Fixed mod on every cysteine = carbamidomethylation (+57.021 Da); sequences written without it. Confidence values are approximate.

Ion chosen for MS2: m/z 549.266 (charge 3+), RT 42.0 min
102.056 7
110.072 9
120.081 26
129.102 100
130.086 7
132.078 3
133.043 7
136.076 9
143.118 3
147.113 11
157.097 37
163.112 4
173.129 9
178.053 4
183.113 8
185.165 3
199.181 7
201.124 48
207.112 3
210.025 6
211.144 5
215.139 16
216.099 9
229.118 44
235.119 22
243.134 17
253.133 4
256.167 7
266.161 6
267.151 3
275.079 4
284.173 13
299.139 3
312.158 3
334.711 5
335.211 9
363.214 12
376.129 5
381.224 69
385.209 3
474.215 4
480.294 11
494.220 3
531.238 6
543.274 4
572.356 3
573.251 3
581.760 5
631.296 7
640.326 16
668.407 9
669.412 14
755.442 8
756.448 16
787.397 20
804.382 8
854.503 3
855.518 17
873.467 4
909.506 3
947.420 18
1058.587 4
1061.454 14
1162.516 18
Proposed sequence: GVVEVTNCFCVPHK
Match confidence: secure, 99%
Alternative assignments: none
Intensity explained: 72% | Bond coverage: 12 of 13 | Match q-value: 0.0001 | Observed mass: 1644.776 Da | Residues whose order the peaks leave open: G1-V2
Annotated peaks: 102.056 [imm. E], 110.072 [imm. H], 120.081 [imm. F], 129.102 [a2], 130.086 [y1-NH3], 133.043 [imm. C(cam)], 147.113 [y1], 157.097 [b2], 173.129 [int VT-CO], 183.113 [int VT-H2O], 201.124 [int VT], 216.099 [int TN], 229.118 [int VE], 235.119 [int PH], 256.167 [b3], 266.161 [y2-H2O], 284.173 [y2], 363.214 [y3-H2O], 376.129 [int TNC], 381.224 [y3], 385.209 [b4], 474.215 [y7²⁺], 480.294 [y4], 494.220 [int CVPH], 531.238 [y8²⁺], 573.251 [y9-NH3²⁺], 581.760 [y9²⁺], 631.296 [y10²⁺], 640.326 [y5], 787.397 [y6], 947.420 [y7], 1162.516 [y9]

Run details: Enzyme used for proteolysis: trypsin. Acquisition: HCD on Q Exactive.